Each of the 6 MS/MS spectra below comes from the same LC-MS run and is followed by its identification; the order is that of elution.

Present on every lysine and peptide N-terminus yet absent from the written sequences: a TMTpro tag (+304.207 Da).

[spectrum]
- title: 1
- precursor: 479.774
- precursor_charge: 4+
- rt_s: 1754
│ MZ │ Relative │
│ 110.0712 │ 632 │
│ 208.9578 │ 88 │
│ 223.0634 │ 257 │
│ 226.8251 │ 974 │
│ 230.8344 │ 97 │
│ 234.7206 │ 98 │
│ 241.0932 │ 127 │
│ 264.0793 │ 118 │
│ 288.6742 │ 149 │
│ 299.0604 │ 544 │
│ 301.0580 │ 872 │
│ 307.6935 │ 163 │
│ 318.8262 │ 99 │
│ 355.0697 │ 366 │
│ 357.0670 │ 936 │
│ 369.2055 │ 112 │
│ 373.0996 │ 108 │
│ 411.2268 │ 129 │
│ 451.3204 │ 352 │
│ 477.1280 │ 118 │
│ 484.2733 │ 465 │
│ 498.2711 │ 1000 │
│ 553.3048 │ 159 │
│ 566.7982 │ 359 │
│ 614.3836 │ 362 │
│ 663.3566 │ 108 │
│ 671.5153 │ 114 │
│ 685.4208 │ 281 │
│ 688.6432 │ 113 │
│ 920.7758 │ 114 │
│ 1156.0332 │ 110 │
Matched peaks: 451.3204 [y1 +K]; 614.3836 [y2 +Y]; 307.6935 [y2(2+)]; 685.4208 [y3 +A]; 288.6742 [b2(2+) +RD]; 498.2711 [b6(2+)]; 566.7982 [b7(2+) +H]; 411.2268 [b8(3+) +V]; 110.0712 [imm. H]
Candidate: RDPQGHHVAYK (99%)
Molecular formula: C73[13C]14H136N22[15N]4O22
Monoisotopic mass: 1915.0674 Da
Matched intensity: 36%
Measured neutral mass: 1915.067 Da
Residues the ladder does not order: R1-D2, P3-H6

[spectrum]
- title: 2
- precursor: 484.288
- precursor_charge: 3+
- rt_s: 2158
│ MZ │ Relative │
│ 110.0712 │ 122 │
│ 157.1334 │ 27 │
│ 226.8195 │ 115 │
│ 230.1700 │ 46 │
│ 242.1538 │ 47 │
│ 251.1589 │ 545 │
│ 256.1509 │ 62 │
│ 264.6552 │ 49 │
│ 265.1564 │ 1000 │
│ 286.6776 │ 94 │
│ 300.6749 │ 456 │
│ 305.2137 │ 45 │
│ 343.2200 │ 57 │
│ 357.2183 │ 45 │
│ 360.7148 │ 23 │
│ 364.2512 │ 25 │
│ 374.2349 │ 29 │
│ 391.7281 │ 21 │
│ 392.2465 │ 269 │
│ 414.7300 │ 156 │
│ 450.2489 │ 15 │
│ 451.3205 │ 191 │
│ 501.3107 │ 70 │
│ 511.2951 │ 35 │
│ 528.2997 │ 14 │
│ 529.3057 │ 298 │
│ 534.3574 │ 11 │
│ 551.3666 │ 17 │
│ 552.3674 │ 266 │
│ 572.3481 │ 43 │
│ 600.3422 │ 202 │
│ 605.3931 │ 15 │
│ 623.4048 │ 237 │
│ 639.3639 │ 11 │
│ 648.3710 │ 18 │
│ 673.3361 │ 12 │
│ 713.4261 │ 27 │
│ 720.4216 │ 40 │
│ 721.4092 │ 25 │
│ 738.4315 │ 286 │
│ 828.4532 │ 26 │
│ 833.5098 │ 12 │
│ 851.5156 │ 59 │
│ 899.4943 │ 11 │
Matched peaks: 451.3205 [y1 +K]; 552.3674 [y2 +T]; 623.4048 [y3 +A]; 392.2465 [b1 +S]; 529.3057 [b2 +H]; 265.1564 [b2(2+)]; 828.4532 [b5 +IEG]; 414.7300 [b5(2+)]; 899.4943 [b6 +A]; 450.2489 [b6(2+)]; 534.3574 [y2-H2O]; 605.3931 [y3-H2O]; 511.2951 [b2-H2O]; 256.1509 [b2-H2O(2+)]; 364.2512 [a1]; 501.3107 [a2]; 110.0712 [imm. H]; 305.2137 [whole tag]
Candidate: SHIEGATK (98%)
Molecular formula: C51[13C]14H109N13[15N]4O19
Monoisotopic mass: 1449.8437 Da
Matched intensity: 55%
Measured neutral mass: 1449.842 Da
Residues the ladder does not order: I3-G5

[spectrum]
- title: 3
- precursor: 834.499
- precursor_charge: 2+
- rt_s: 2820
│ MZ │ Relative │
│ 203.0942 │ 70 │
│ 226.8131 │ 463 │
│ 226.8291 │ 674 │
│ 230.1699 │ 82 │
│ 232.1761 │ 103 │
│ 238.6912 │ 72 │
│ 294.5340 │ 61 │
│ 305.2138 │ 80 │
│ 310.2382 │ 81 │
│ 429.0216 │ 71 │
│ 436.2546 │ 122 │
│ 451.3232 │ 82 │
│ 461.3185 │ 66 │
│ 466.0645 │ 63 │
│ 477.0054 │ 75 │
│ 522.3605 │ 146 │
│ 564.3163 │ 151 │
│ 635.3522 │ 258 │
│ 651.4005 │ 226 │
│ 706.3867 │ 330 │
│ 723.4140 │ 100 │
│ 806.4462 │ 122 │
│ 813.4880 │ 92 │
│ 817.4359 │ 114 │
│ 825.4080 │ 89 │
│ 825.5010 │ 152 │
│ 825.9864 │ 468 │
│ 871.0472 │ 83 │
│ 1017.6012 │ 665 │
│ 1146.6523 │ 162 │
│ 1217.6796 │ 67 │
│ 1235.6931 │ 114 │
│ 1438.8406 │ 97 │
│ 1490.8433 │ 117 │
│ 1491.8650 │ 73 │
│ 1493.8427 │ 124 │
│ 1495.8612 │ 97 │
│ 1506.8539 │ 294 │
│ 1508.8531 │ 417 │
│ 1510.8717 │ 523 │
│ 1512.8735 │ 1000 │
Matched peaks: 451.3232 [y1 +K]; 522.3605 [y2 +A]; 651.4005 [y3 +E]; 461.3185 [b1 +R]; 1017.6012 [b6]; 1146.6523 [b7 +E]; 1217.6796 [b8 +A]; 825.5010 [precursor-H2O(2+)]; 825.9864 [precursor-NH3(2+)]; 305.2138 [whole tag]
Candidate: RSQILDEAK (90%)
Molecular formula: C60[13C]14H128N16[15N]4O22
Monoisotopic mass: 1666.9863 Da
Matched intensity: 26%
Measured neutral mass: 1666.983 Da
Residues the ladder does not order: S2-D6

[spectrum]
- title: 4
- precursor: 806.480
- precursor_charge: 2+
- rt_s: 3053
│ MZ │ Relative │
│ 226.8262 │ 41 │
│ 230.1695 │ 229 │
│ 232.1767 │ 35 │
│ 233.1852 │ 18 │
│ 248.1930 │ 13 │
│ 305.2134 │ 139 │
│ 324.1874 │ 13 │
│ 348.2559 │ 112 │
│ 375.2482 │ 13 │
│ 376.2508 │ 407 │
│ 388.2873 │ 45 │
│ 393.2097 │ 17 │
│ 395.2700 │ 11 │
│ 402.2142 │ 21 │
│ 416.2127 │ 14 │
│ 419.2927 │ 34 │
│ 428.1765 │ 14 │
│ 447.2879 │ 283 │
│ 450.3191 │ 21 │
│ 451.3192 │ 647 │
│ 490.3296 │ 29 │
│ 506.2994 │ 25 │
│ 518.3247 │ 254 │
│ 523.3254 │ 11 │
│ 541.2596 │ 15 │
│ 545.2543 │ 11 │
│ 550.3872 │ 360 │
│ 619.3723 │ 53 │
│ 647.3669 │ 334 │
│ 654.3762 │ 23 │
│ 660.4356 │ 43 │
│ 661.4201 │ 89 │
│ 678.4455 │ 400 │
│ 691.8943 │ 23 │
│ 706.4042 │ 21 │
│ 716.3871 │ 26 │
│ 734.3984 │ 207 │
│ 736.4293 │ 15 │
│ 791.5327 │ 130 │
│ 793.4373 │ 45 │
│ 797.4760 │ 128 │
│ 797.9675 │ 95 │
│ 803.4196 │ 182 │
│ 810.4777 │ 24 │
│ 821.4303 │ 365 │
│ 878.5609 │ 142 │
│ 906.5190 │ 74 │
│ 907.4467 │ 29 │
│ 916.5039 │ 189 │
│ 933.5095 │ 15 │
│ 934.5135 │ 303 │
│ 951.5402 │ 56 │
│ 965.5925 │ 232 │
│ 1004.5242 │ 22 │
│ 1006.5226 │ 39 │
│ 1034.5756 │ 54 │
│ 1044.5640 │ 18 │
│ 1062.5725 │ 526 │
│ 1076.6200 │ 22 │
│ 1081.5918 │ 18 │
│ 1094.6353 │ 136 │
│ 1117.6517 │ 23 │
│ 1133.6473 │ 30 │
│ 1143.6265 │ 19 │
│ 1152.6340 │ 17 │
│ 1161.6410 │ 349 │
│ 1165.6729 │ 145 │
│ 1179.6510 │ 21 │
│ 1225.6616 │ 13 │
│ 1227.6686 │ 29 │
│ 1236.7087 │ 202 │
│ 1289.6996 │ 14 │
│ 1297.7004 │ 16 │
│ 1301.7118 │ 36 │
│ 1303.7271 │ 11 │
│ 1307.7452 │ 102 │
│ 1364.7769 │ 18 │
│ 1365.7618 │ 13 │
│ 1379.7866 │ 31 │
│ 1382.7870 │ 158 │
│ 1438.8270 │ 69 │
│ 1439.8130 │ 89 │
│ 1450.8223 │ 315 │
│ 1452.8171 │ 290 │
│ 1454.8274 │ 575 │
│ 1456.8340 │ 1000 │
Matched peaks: 451.3192 [y1 +K]; 550.3872 [y2 +V]; 678.4455 [y3 +Q]; 791.5327 [y4 +I]; 878.5609 [y5 +S]; 965.5925 [y6 +S]; 1094.6353 [y7 +E]; 1165.6729 [y8 +A]; 1236.7087 [y9 +A]; 376.2508 [b1 +A]; 447.2879 [b2 +A]; 518.3247 [b3 +A]; 647.3669 [b4 +E]; 734.3984 [b5 +S]; 821.4303 [b6 +S]; 934.5135 [b7 +I]; 1062.5725 [b8 +Q]; 1161.6410 [b9 +V]; 660.4356 [y3-H2O]; 661.4201 [y3-NH3]; 1076.6200 [y7-H2O]; 716.3871 [b5-H2O]; 803.4196 [b6-H2O]; 916.5039 [b7-H2O]; 1044.5640 [b8-H2O]; 1143.6265 [b9-H2O]; 348.2559 [a1]; 419.2927 [a2]; 490.3296 [a3]; 619.3723 [a4]; 706.4042 [a5]; 793.4373 [a6]; 906.5190 [a7]; 1034.5756 [a8]; 1133.6473 [a9]; 797.4760 [precursor-H2O(2+)]; 797.9675 [precursor-NH3(2+)]; 416.2127 [SSIQ internal]; 305.2134 [whole tag]
Candidate: AAAESSIQVK (99%)
Molecular formula: C58[13C]14H124N14[15N]4O22
Monoisotopic mass: 1610.9489 Da
Matched intensity: 65%
Measured neutral mass: 1610.945 Da
Residues the ladder does not order: none

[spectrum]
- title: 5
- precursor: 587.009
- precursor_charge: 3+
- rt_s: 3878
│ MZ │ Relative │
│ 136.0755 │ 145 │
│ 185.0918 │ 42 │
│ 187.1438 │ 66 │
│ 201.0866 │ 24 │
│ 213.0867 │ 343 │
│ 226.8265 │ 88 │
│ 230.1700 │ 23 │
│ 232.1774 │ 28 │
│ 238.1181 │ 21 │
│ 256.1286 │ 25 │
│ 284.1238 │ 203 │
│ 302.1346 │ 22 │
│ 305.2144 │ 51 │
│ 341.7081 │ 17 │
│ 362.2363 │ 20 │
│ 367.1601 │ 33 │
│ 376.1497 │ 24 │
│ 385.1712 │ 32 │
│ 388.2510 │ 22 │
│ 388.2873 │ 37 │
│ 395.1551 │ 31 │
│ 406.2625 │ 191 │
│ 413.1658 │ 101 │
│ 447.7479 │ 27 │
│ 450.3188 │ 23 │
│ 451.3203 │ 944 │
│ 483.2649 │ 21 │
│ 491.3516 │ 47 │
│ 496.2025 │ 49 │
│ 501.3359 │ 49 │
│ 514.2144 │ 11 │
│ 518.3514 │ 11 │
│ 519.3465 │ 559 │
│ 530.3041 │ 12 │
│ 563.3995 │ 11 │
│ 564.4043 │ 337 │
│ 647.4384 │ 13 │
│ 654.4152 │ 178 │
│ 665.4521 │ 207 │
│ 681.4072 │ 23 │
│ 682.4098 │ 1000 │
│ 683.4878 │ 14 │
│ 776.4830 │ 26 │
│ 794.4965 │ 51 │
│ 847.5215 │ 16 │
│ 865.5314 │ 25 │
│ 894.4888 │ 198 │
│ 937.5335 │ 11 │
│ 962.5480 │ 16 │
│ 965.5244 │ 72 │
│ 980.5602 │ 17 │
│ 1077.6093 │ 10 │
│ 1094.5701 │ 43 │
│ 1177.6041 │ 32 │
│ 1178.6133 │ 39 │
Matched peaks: 451.3203 [y1 +K]; 564.4043 [y2 +I]; 665.4521 [y3 +T]; 794.4965 [y4 +E]; 865.5314 [y5 +A]; 980.5602 [y6 +D]; 1077.6093 [y7 +P]; 406.2625 [b1 +T]; 519.3465 [b2 +L]; 682.4098 [b3 +Y]; 894.4888 [b5 +PD]; 965.5244 [b6 +A]; 1094.5701 [b7 +E]; 647.4384 [y3-H2O]; 776.4830 [y4-H2O]; 847.5215 [y5-H2O]; 962.5480 [y6-H2O]; 530.3041 [y7-H2O(2+)]; 501.3359 [b2-H2O]; 1177.6041 [b8-H2O]; 491.3516 [a2]; 654.4152 [a3]; 937.5335 [a6]; 185.0918 [PD-CO internal]; 201.0866 [AE internal]; 213.0867 [PD internal]; 284.1238 [PDA internal]; 302.1346 [AET internal]; 376.1497 [YPD internal]; 413.1658 [PDAE internal]; 514.2144 [PDAET internal]; 136.0755 [imm. Y]; 305.2144 [whole tag]; 1178.6133 [b8-H2O iso1]
Candidate: TLYPDAETIK (99%)
Molecular formula: C68[13C]14H133N13[15N]4O24
Monoisotopic mass: 1758.0060 Da
Matched intensity: 89%
Measured neutral mass: 1758.005 Da
Residues the ladder does not order: none

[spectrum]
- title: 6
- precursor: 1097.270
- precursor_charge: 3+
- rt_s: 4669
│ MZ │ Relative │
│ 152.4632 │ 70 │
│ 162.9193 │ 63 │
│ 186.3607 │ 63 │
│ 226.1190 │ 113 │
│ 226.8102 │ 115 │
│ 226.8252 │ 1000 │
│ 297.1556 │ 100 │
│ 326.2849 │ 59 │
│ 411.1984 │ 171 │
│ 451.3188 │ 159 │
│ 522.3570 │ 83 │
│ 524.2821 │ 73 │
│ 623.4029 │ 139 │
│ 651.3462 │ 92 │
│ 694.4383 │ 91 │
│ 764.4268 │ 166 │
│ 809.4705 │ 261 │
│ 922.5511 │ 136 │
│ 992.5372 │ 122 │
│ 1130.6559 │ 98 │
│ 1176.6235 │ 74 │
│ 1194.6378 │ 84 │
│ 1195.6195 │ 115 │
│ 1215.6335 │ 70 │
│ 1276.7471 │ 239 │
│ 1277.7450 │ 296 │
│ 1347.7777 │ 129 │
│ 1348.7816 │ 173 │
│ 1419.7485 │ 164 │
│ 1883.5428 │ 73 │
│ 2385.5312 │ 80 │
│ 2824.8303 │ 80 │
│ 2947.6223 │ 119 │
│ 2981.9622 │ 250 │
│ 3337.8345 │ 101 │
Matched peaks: 451.3188 [y1 +K]; 522.3570 [y2 +A]; 623.4029 [y3 +T]; 694.4383 [y4 +A]; 809.4705 [y5 +D]; 922.5511 [y6 +I]; 1276.7471 [y10]; 1347.7777 [y11 +A]; 651.3462 [b3 +M[+15.9949]AQ]; 764.4268 [b4 +I]; 992.5372 [b6 +LD]; 1194.6378 [b8 +TT]; 1419.7485 [b10 +PQ]; 1176.6235 [b8-H2O]; 297.1556 [QPA internal]; 411.1984 [PAQN internal]; 524.2821 [PAQNI internal]; 1277.7450 [y10 iso1]; 1348.7816 [y11 iso1]
Candidate: M[+15.9949]AQILDTTPQPAQNIAPSAVIDATAK (99%)
Molecular formula: C131[13C]14H243N33[15N]4O46S
Monoisotopic mass: 3288.7885 Da
Matched intensity: 53%
Measured neutral mass: 3288.788 Da
Residues the ladder does not order: M1-Q3, L5-D6, P9-Q10, P11-I15, P17-V20

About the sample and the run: Digestion was done with trypsin. The spectra were recorded on Orbitrap Fusion Lumos.